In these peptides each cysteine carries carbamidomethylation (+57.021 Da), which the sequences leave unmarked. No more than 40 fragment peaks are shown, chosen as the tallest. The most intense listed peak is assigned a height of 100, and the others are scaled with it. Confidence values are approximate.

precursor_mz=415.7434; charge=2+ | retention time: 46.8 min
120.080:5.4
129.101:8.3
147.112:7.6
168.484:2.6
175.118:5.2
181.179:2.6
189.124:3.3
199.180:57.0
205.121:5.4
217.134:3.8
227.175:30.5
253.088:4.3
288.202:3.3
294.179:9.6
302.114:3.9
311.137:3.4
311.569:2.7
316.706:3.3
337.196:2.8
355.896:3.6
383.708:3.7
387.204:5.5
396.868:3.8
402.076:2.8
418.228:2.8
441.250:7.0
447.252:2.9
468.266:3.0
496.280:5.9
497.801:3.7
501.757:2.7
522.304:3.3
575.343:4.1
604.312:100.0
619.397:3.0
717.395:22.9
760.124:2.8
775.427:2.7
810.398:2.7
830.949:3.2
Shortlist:
1. LIYFFK - 99%
Formula: C45H63N7O8 | Calculated monoisotopic mass: 829.4738 Da | Precursor error: -1.9 ppm | Observed mass: 829.472 Da
Fragment annotation:
120.080: imm F
129.101: y1-H2O+
147.112: y1+
199.180: a2+
227.175: b2+
294.179: y2+
311.137: int(YF)
441.250: y3+
604.312: y4+
717.395: y5+

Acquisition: Sample details: run type: standard. Fragmentation: HCD. The peptides are synthetic standards.